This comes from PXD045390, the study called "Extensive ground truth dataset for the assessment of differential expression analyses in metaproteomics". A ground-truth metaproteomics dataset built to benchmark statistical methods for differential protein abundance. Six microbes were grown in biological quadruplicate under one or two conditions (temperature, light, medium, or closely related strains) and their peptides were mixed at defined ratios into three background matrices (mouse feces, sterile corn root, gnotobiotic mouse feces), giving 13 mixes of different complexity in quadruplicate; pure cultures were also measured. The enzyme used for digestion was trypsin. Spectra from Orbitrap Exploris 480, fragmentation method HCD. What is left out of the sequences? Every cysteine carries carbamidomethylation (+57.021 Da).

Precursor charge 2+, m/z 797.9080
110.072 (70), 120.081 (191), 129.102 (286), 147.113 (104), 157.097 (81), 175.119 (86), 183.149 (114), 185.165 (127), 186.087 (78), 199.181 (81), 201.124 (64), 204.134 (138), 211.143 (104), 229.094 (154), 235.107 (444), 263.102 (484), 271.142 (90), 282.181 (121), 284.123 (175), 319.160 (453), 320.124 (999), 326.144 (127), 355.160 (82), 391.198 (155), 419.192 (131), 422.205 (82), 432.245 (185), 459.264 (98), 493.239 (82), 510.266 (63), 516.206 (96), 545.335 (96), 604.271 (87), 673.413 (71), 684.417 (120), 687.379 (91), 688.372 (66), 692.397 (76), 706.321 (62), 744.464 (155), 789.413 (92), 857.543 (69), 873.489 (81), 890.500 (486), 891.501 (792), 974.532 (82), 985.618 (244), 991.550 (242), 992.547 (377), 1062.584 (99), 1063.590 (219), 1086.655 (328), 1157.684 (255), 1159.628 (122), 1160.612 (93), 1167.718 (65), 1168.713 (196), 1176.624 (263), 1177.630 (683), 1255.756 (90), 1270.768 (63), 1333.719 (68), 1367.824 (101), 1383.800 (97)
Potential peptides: {"DFGVNATPTFLIN(deam)GK": "65%", "DFGVNATPTFIIN(deam)GK": "30%"}
Leucine and isoleucine cannot be told apart here.
What each peak is, assuming the first:
imm(F)	120.081
y(1)-H2O	129.102
y(1)	147.113
internal GV	157.097
internal NA	186.087
y(2)	204.134
a(2)	235.107
b(2)	263.102
internal GVN	271.142
y(3)	319.160
b(3)	320.124
a(4)	391.198
b(4)	419.192
y(4)	432.245
b(5)-NH3	516.206
b(6)	604.271
y(6)	692.397
y(8)	890.500
y(9)	991.550
y(10)	1062.584
y(11)	1176.624